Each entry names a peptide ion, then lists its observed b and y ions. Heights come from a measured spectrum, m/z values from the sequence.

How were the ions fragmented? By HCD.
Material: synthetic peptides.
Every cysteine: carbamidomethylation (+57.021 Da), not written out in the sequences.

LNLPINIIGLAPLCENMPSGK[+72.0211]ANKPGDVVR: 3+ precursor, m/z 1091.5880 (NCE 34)
[175.119,85] "y1"
[228.134,100] "b2"
[341.218,15] "b3"
[373.256,34] "y3"
[438.271,84] "b4"
[551.355,26] "b5"
[642.357,81] "y6"
[955.532,26] "y9"
[1396.754,81] "y13"
[1527.795,17] "y14"

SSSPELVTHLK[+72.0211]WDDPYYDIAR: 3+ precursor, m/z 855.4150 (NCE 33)
[175.071,6] "b2"
[175.119,8] "y1"
[246.156,5] "y2"
[359.240,17] "y3"
[449.227,12] "y7²⁺"
[474.267,10] "y4"
[637.330,19] "y5"
[800.394,14] "y6"
[801.399,4] "b8"
[834.399,2] "b14²⁺"
[882.423,6] "y13²⁺"
[882.926,7] "b15²⁺"
[897.446,100] "y7"
[932.947,6] "y14²⁺"
[982.481,8] "y15²⁺"
[1012.473,23] "y8"
[1039.023,10] "y16²⁺"
[1051.542,12] "b10"
[1103.544,5] "y17²⁺"
[1127.500,21] "y9"
[1152.071,13] "y18²⁺"
[1195.587,4] "y19²⁺"
[1251.658,4] "b11"
[1313.580,30] "y10"
[1513.696,15] "y11"
[1626.780,7] "y12"
[1667.791,2] "b14"
[1763.839,3] "y13"
[1764.844,2] "b15"
[1864.886,3] "y14"

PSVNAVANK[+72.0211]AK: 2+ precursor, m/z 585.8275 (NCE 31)
[147.113,39] "y1"
[185.092,100] "b2"
[218.150,25] "y2"
[284.160,30] "b3"
[398.203,26] "b4"
[418.266,18] "y3"
[444.251,11] "y8²⁺"
[469.241,40] "b5"
[477.256,8] "b9²⁺"
[493.785,3] "y9²⁺"
[532.309,16] "y4"
[568.309,50] "b6"
[603.346,94] "y5"
[702.414,75] "y6"
[753.389,1] "b8"
[773.452,59] "y7"
[887.495,97] "y8"
[953.505,3] "b9"
[986.563,38] "y9"
[1024.542,2] "b10"
[1073.595,50] "y10"

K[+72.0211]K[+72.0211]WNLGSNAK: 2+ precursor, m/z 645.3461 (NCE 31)
[147.113,25] "y1"
[218.150,76] "y2"
[332.193,8] "y3"
[352.190,1] "y7²⁺"
[401.239,57] "b2"
[419.225,18] "y4"
[476.246,38] "y5"
[479.753,2] "b7²⁺"
[545.288,10] "y9²⁺"
[572.293,10] "b9²⁺"
[587.319,20] "b3"
[589.330,28] "y6"
[701.362,10] "b4"
[703.373,35] "y7"
[814.446,16] "b5"
[889.453,100] "y8"
[1072.542,3] "b8"
[1089.569,18] "y9"

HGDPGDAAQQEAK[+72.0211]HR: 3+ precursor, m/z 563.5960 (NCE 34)
[156.593,3] "y2²⁺"
[175.119,36] "y1"
[195.088,20] "b2"
[232.598,4] "b5²⁺"
[256.651,2] "y3²⁺"
[290.112,11] "b6²⁺"
[292.169,7] "y4²⁺"
[310.115,38] "b3"
[312.178,30] "y2"
[325.630,22] "b7²⁺"
[356.690,3] "y5²⁺"
[361.149,15] "b8²⁺"
[420.720,4] "y6²⁺"
[425.178,2] "b9²⁺"
[464.189,11] "b5"
[484.749,4] "y7²⁺"
[489.207,2] "b10²⁺"
[512.294,29] "y3"
[520.268,6] "y8²⁺"
[553.729,4] "b11²⁺"
[555.786,12] "y9²⁺"
[579.216,74] "b6"
[583.331,57] "y4"
[650.253,100] "b7"
[690.337,22] "y12²⁺"
[712.374,69] "y5"
[721.290,58] "b8"
[776.361,3] "y14²⁺"
[840.432,77] "y6"
[849.349,23] "b9"
[968.491,32] "y7"
[977.407,5] "b10"
[1039.528,9] "y8"
[1110.565,3] "y9"
[1177.487,4] "b12"
[1282.613,4] "y11"
[1377.603,2] "b13"

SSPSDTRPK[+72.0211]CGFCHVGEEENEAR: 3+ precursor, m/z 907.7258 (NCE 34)
[175.119,38] "y1"
[246.156,26] "y2"
[618.284,18] "y5"
[747.327,11] "y6"
[933.391,100] "y8"
[1032.459,31] "y9"
[1182.011,16] "y19²⁺"

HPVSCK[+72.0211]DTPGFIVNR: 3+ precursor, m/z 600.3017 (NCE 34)
[175.119,23] "y1"
[235.119,22] "b2"
[289.162,9] "y2"
[334.187,7] "b3"
[388.230,24] "y3"
[401.732,27] "y7²⁺"
[421.219,4] "b4"
[452.256,2] "y8²⁺"
[501.314,26] "y4"
[648.383,22] "y5"
[705.404,54] "y6"
[782.893,1] "y13²⁺"
[802.457,100] "y7"
[903.505,7] "y8"
[1018.532,5] "y9"

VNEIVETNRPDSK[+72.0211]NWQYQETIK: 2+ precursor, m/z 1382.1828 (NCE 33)
[147.113,32] "y1"
[214.119,38] "b2"
[260.197,19] "y2"
[343.161,100] "b3"
[361.245,27] "y3"
[456.245,34] "b4"
[490.287,37] "y4"
[555.314,10] "b5"
[618.346,24] "y5"
[781.409,46] "y6"
[909.468,10] "y7"
[927.953,11] "b15²⁺"
[991.982,10] "b16²⁺"
[1055.548,52] "b9"
[1095.547,11] "y8"
[1209.590,11] "y9"
[1267.628,70] "b11"
[1354.660,10] "b12"
[1496.738,18] "y11"
[1554.776,14] "b13"
[1668.819,18] "b14"
[1854.898,14] "b15"
[1982.957,15] "b16"

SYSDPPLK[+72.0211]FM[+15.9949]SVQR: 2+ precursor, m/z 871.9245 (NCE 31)
[175.119,13] "y1"
[251.103,25] "b2"
[303.178,5] "y2"
[338.135,2] "b3"
[402.246,3] "y3"
[453.162,6] "b4"
[489.278,5] "y4"
[492.253,1] "y7²⁺"
[548.795,2] "y8²⁺"
[550.214,2] "b5"
[554.271,1] "b9²⁺"
[597.321,13] "y9²⁺"
[636.313,6] "y5"
[645.847,100] "y10²⁺"
[647.267,1] "b6"
[703.361,1] "y11²⁺"
[746.877,1] "y12²⁺"
[760.351,3] "b7"
[783.382,17] "y6"
[960.467,3] "b8"
[983.498,11] "y7"
[1096.582,4] "y8"
[1107.536,1] "b9"
[1193.635,19] "y9"
[1290.688,16] "y10"
[1405.714,1] "y11"

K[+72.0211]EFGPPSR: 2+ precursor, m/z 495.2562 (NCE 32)
[175.119,43] "y1"
[228.632,7] "y4²⁺"
[262.151,10] "y2"
[330.166,37] "b2"
[359.204,24] "y3"
[456.257,37] "y4"
[477.234,34] "b3"
[513.278,35] "y5"
[534.256,2] "b4"
[660.346,100] "y6"
[789.389,28] "y7"